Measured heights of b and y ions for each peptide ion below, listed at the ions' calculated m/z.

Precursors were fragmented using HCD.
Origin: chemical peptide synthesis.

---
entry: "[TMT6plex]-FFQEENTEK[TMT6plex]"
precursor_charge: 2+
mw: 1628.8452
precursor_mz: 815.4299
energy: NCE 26
mz: [376.2757, 377.2386, 505.3183, 524.3070, 606.3660, 652.3656, 720.4089, 781.4082, 849.4515, 910.4508, 978.4941, 1024.4938, 1106.5527, 1125.5414, 1253.6211, 1254.5840]
intensity: [90, 99, 31, 55, 29, 50, 55, 51, 55, 50, 55, 25, 52, 20, 100, 81]
assignment: ["y1", "b1", "y2", "b2", "y3", "b3", "y4", "b4", "y5", "b5", "y6", "b6", "y7", "b7", "y8", "b8"]

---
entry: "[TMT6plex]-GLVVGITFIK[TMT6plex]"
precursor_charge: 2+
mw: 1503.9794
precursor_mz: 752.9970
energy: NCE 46
mz: [287.1917, 376.2757, 400.2757, 489.3598, 499.3441, 598.4125, 636.4282, 655.4340, 737.4759, 768.5181, 850.5599, 869.5658, 907.5814, 1006.6498, 1016.6342]
intensity: [61, 38, 100, 14, 64, 25, 9, 42, 9, 11, 2, 7, 4, 2, 1]
assignment: ["b1", "y1", "b2", "y2", "b3", "b4", "y3", "b5", "y4", "b6", "y5", "b7", "y6", "y7", "b8"]

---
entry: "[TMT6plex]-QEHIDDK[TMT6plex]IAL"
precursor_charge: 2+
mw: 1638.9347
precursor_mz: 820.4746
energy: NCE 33
mz: [358.2288, 487.2714, 577.3425, 624.3303, 641.8638, 662.8667, 673.4810, 719.4088, 737.4144, 754.9273, 788.5079, 852.4413, 903.5349, 967.4683, 1016.6190, 1153.6779, 1282.7205]
intensity: [43, 51, 3, 38, 5, 60, 80, 100, 23, 95, 49, 47, 32, 65, 25, 32, 18]
assignment: ["b1", "b2", "y8 2+", "b3", "y9 2+", "b7 2+", "y4", "b8 2+", "b4", "b9 2+", "y5", "b5", "y6", "b6", "y7", "y8", "y9"]

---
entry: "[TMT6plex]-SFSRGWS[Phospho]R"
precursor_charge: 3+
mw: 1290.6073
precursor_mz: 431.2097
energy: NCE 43
mz: [175.1190, 317.2022, 354.2055, 382.7163, 464.2707, 551.3027]
intensity: [92, 100, 10, 5, 46, 20]
assignment: ["y1", "b1", "b4 2+", "b5 2+", "b2", "b3"]

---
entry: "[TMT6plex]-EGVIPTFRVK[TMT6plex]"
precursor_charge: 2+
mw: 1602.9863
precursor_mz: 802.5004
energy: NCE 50
mz: [359.2128, 376.2757, 416.2343, 475.3441, 515.3027, 628.3867, 631.4453, 778.5137, 826.4872, 879.5613, 976.6141, 1245.7881]
intensity: [44, 37, 100, 16, 68, 20, 2, 4, 1, 2, 6, 3]
assignment: ["b1", "y1", "b2", "y2", "b3", "b4", "y3", "y4", "b6", "y5", "y6", "y9"]

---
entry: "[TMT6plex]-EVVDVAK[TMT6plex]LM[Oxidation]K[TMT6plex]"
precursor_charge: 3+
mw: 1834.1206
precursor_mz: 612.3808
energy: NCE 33
mz: [359.2128, 376.2757, 458.2812, 497.3302, 523.3112, 532.8488, 557.3496, 582.3829, 600.3737, 636.3952, 639.8964, 656.9156, 672.3766, 689.4306, 730.4333, 738.9648, 842.4821]
intensity: [39, 23, 27, 7, 13, 8, 19, 100, 59, 12, 12, 31, 91, 15, 9, 28, 9]
assignment: ["b1", "y1", "b2", "y4 2+", "y2", "y5 2+", "b3", "y6 2+", "b7 2+", "y3", "y7 2+", "b8 2+", "b4", "y8 2+", "b9 2+", "y9 2+", "b6"]

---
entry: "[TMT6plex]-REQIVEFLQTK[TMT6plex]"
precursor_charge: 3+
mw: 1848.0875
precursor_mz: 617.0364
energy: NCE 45
mz: [193.6393, 239.1653, 258.1606, 322.1899, 376.2757, 378.7319, 386.2713, 428.2661, 477.3234, 492.7874, 515.3139, 566.3217, 605.3820, 622.8636, 643.3725, 686.8929, 718.4661, 756.4565, 855.5250, 865.5345, 984.5676, 994.5771, 1093.6455, 1131.6360, 1244.7201]
intensity: [8, 2, 20, 67, 74, 37, 13, 39, 87, 100, 25, 17, 47, 2, 26, 1, 21, 26, 16, 7, 58, 4, 2, 11, 3]
assignment: ["b1 2+", "y2 2+", "b2 2+", "b3 2+", "y1", "b4 2+", "b1", "b5 2+", "y2", "b6 2+", "b2", "b7 2+", "y3", "b8 2+", "b3", "b9 2+", "y4", "b4", "b5", "y5", "b6", "y6", "y7", "b7", "b8"]

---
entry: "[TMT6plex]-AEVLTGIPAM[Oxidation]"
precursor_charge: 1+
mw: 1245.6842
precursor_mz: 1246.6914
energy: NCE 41
mz: [166.0532, 237.0903, 301.2073, 334.1431, 430.2499, 529.3184, 642.4024, 743.4501, 800.4716]
intensity: [7, 6, 21, 6, 100, 56, 24, 12, 12]
assignment: ["y1", "y2", "b1", "y3", "b2", "b3", "b4", "b5", "b6"]